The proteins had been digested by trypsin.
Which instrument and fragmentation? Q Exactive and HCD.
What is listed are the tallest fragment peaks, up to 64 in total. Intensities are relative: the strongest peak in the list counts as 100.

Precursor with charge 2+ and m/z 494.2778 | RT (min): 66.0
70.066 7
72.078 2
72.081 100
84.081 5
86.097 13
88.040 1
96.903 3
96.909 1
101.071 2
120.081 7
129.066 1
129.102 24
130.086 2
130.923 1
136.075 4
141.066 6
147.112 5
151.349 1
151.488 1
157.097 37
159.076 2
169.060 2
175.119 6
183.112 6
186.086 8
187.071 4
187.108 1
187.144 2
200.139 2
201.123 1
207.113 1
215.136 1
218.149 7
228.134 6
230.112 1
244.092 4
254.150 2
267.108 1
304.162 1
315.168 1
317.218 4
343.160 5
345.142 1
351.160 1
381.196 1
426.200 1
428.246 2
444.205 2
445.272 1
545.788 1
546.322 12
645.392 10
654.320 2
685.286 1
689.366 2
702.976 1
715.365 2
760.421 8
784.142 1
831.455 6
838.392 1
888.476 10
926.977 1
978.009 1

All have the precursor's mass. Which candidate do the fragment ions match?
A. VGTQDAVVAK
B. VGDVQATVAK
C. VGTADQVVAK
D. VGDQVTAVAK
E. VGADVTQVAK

VGADVTQVAK, choice E. b and y ions matched: 6 for A, 6 for B, 7 for C, 6 for D and 12 for E.

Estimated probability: 0.99
Peak labels:
- imm(V), 72.081
- b2+, 157.097
- a2+, 129.102
- y5+, 546.322
- y6+, 645.392
- y9+, 888.476
- y7+, 760.421
- y2+, 218.149
- b3+, 228.134
- y8+, 831.455
- b4+, 343.160
- y1+, 147.112
- imm(K-NH3), 84.081
- int GAD, 244.092
- y3+, 317.218
- int AD, 187.071
- y4-NH3+, 428.246
- a3+, 200.139
- imm(Q), 101.071
- int AD-CO, 159.076
- y1-NH3+, 130.086
- int DVTQ, 444.205
- imm(D), 88.040
- int TQ, 230.112
- a4+, 315.168
- int GA, 129.066
- y4+, 445.272
- y2-NH3+, 201.123